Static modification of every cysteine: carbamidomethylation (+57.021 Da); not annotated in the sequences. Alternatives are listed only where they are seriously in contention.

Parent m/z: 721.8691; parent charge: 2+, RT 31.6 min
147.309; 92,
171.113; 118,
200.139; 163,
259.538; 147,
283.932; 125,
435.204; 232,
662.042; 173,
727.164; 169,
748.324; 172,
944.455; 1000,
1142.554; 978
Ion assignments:
m/z 435.204: y(3)+ +MER
m/z 748.324: y(6)+ +TPD
m/z 944.455: y(8)+ +PV
m/z 1142.554: y(10)+ +PT
m/z 200.139: b(2)+ +KA
Peptide call: KATPTPVTPDMER, 0.90
Modifications: none | Calculated mass: 1441.7235 Da | Mass error: +0.1 ppm | Bonds covered: 5 of 12 | Source protein: Nebulin (Neb, A0A571BF58) | Position in protein: 7229-7241 | Order not fixed by the main ion series: K1-A2, P4-T5, P6-V7, T8-D10, M11-R13

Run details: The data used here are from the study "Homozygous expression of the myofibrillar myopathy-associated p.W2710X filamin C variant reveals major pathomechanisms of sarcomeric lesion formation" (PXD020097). Taxonomy: Mus musculus. Conditions of this sample: material: soleus muscle fiber sarcoplasm, laser-microdissected; extract: tryptic digest. The peptides come from proteins digested with trypsin. Data were collected on Q Exactive.